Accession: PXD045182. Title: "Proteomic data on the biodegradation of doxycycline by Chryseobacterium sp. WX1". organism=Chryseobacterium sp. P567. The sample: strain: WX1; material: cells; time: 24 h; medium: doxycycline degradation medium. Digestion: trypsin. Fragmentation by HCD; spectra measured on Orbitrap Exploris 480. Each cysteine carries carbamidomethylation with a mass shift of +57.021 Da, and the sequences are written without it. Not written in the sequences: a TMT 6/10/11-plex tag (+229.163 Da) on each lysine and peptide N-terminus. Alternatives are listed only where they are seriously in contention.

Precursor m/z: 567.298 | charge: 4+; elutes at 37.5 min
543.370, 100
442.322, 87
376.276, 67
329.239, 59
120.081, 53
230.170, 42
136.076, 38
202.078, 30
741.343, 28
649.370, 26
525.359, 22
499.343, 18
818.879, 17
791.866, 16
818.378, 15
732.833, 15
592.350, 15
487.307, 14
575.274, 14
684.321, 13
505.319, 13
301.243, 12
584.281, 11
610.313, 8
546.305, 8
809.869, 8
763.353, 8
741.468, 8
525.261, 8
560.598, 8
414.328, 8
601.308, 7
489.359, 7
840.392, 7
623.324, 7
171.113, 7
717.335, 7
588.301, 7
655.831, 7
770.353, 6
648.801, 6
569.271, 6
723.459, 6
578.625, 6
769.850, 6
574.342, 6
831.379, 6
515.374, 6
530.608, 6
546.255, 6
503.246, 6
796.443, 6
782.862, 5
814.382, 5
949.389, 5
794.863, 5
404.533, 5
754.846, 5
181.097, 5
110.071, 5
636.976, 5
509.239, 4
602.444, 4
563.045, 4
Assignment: VITPTNAEITYFGSEK with a calcium ion in place of two protons (+37.947 Da) (unlocalised)
Estimated confidence: 90%
Close rivals: none close
Measured neutral mass: 2265.163 Da
Fragment matches: 376.276 (y1), 505.319 (y2), 592.350 (y3), 649.370 (y4), 796.443 (y5), 763.353 (y11^2), 329.239 (b1), 442.322 (b2), 543.370 (b3), 741.468 (b5), 487.307 (y2-18), 574.342 (y3-18), 754.846 (y11-17^2), 525.359 (b3-18), 723.459 (b5-18), 301.243 (a1), 414.328 (a2), 515.374 (a3), 563.045 (precursor-17^4), 120.081 (imm F), 136.076 (imm Y), 230.170 (whole tag)